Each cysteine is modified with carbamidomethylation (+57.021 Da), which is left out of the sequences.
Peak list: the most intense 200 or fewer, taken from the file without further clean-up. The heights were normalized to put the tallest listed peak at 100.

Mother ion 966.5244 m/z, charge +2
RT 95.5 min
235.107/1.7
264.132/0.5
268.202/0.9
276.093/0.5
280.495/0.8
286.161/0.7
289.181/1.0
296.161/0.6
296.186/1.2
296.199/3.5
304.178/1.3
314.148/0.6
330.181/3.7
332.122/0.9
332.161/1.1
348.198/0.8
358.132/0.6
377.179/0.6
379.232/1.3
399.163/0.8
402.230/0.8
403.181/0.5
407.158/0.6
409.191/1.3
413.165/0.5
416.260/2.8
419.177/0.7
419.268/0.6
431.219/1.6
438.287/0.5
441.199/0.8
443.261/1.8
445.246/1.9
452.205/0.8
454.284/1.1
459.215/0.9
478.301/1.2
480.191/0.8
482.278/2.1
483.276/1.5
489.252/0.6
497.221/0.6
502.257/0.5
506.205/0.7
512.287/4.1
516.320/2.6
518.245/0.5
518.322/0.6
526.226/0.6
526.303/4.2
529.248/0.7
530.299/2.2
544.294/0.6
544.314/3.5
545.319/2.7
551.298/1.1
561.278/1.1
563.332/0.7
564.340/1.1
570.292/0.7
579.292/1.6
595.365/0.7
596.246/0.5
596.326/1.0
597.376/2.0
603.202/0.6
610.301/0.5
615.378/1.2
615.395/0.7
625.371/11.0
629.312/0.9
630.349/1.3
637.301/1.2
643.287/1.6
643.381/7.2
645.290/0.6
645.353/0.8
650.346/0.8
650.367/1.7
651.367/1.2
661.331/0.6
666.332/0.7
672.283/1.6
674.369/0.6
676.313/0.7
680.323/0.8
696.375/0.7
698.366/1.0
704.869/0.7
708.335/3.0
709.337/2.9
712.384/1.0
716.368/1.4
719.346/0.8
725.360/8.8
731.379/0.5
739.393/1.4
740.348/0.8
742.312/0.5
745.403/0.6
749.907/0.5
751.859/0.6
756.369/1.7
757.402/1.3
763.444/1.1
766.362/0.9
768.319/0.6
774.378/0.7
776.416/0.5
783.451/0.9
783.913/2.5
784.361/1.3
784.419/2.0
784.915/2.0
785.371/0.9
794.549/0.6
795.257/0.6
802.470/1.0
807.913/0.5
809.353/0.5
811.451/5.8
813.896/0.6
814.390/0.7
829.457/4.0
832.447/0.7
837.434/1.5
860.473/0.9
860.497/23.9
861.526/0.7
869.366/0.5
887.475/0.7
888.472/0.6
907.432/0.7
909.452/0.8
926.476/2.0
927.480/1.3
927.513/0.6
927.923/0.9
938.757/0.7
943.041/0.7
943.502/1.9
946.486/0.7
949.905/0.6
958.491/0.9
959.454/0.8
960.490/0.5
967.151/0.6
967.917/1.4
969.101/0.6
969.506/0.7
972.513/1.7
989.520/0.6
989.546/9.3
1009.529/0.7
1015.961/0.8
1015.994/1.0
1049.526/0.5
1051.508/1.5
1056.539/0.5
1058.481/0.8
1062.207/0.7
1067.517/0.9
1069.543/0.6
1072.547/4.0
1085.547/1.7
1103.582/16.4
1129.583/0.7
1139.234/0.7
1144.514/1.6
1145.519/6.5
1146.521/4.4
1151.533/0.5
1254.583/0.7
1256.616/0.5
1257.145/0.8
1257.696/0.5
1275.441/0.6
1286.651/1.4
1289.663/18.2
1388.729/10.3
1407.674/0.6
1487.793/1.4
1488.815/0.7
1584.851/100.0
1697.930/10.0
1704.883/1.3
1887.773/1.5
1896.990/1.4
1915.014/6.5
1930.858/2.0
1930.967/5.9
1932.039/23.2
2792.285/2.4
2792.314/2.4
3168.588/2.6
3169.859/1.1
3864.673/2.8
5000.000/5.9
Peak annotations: b2 = 235.107 | b3-H2O = 330.181 | y3 = 416.260 | b4 = 445.246 | internal PVVW = 482.278 | a5 = 516.320 | b5-H2O = 526.303 | b5 = 544.314 | y4-H2O = 545.319 | y4 = 563.332 | b6-H2O = 625.371 | b6 = 643.381 | y5 = 650.367 | y5 M+1 = 651.367 | internal PVVWNE = 725.360 | y6 = 763.444 | b7-H2O = 811.451 | b7 = 829.457 | y7 = 860.497 | b8-NH3 = 926.476 | b8-NH3 M+1 = 927.480 | b8 = 943.502 | y8-NH3 = 972.513 | y8 = 989.546 | b9 = 1072.547 | y9 = 1103.582 | y10 = 1289.663 | y11 = 1388.729 | y12 = 1487.793 | y13 = 1584.851 | y14 = 1697.930 | precursor = 1932.039
Potential peptides:
1) FSIPVVWNEPLSFIQR (70%)
2) FSIPVVWNEPLSFLQR (30%)
Observed mass: 1931.034 Da

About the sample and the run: The biological source of the sample is Adineta vaga. Bdelloid rotifer Adineta vaga was exposed to X-ray radiation and its soluble proteome was compared with non-irradiated animals at several times after irradiation. The aim was to find proteins induced by ionizing radiation, such as a horizontally acquired DNA ligase. Proteolysis: trypsin. Spectrometer: timsTOF Pro.